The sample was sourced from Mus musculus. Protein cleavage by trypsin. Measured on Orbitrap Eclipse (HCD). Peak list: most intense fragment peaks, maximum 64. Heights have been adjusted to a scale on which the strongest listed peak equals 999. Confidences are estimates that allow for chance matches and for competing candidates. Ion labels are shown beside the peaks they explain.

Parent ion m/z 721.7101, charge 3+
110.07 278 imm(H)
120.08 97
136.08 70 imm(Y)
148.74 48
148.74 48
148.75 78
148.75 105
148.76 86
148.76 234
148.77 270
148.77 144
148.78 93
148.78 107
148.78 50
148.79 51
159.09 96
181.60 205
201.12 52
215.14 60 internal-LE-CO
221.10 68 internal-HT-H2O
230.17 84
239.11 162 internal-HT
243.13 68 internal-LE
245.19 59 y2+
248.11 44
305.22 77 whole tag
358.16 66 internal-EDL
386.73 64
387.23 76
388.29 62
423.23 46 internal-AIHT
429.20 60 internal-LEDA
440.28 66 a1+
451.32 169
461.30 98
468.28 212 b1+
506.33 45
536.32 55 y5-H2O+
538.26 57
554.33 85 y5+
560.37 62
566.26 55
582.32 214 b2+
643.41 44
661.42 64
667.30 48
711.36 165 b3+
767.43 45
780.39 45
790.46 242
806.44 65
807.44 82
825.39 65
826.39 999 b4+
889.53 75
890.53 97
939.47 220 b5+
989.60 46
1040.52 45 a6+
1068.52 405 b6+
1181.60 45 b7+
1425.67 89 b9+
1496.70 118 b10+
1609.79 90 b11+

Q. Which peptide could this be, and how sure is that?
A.
1) (tmtpro)-YNEDLELEDAIHTAIL - very high, 99%

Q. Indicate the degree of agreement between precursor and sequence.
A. The calculated m/z comes out at 721.7095, for an error of +0.8 ppm.

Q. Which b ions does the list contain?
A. b1, b2, b3, b4, b5, b6, b7, b9, b10 and b11.

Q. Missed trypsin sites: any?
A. There are none.

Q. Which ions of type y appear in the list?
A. y2 and y5.